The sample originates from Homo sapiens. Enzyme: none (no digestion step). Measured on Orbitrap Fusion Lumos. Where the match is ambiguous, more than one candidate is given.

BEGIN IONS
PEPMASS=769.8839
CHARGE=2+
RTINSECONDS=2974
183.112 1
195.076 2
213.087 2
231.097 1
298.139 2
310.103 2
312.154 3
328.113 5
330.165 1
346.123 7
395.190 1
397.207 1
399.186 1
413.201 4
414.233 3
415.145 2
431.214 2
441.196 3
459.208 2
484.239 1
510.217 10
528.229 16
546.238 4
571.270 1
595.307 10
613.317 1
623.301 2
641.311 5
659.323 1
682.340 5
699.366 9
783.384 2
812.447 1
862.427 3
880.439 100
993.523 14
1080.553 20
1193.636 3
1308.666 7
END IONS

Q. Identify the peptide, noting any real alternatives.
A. ETDLSIPTSPTSKY
Confidence: firm
Next best: none in contention

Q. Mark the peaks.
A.
ion	m/z
b2-H2O	213.087
b2	231.097
int(TDL-H2O)	312.154
b3-H2O	328.113
int(TDL)	330.165
b3	346.123
y3	397.207
int(PTSK)	414.233
a4	431.214
b4-H2O	441.196
b4	459.208
int(PTSPT)	484.239
b5-H2O	528.229
b5	546.238
int(PTSPTS)	571.270
y5	595.307
b6-H2O	641.311
b6	659.323
y6	682.340
y7	783.384
y8-H2O	862.427
y8	880.439
y9	993.523
y10	1080.553
y11	1193.636
y12	1308.666

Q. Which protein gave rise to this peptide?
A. PCNA-interacting partner (PARPBP, Q9NWS1), residues 146 to 159.

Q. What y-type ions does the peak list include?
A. y3, y5, y6, y7, y8, y9, y10, y11 and y12.

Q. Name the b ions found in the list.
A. b2, b3, b4, b5 and b6.

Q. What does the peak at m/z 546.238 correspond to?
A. The ion b5 gives the peak at m/z 546.238; it corresponds to the first 5 residues (ETDLS), charge 1+.